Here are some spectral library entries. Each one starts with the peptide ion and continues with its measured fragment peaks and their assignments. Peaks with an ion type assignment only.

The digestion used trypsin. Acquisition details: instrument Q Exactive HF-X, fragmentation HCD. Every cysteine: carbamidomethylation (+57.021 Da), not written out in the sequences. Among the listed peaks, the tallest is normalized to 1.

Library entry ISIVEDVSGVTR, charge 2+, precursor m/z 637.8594
Peak: 173.13 / 0.319 <a2>
Peak: 175.12 / 0.103 <y1>
Peak: 183.12 / 0.106 <b2-H2O>
Peak: 185.17 / 0.262 <IV-CO internal>
Peak: 201.13 / 0.484 <b2>
Peak: 213.16 / 0.130 <IV internal>
Peak: 229.12 / 0.089 <VE internal>
Peak: 276.17 / 0.068 <y2>
Peak: 296.20 / 0.578 <b3-H2O>
Peak: 300.20 / 0.064 <SIV internal>
Peak: 314.21 / 0.196 <b3>
Peak: 432.26 / 0.129 <y4>
Peak: 519.30 / 0.329 <y5>
Peak: 618.36 / 0.297 <y6>
Peak: 733.39 / 0.471 <y7>
Peak: 862.44 / 1.000 <y8>
Peak: 961.51 / 0.802 <y9>
Peak: 1074.59 / 0.195 <y10>
Peak: 1161.63 / 0.203 <y11>
Assignment confidence: 99%

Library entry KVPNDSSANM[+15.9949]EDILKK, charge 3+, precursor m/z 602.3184
Peak: 129.10 / 1.000 <y1-H2O>
Peak: 130.09 / 0.051 <y1-NH3>
Peak: 147.12 / 0.129 <y1>
Peak: 210.16 / 0.037 <b2-H2O>
Peak: 228.17 / 0.113 <b2>
Peak: 275.21 / 0.070 <y2>
Peak: 327.13 / 0.070 <PND internal>
Peak: 388.30 / 0.048 <y3>
Peak: 501.38 / 0.042 <y4>
Peak: 526.60 / 0.077 <y14^3>
Peak: 616.41 / 0.041 <y5>
Peak: 740.86 / 0.044 <y13^2>
Peak: 745.45 / 0.054 <y6>
Peak: 757.39 / 0.118 <y14-CH4SO^2>
Peak: 780.38 / 0.038 <y14-H2O^2>
Peak: 780.87 / 0.082 <y14-NH3^2>
Peak: 789.39 / 0.509 <y14^2>
Assignment confidence: 99%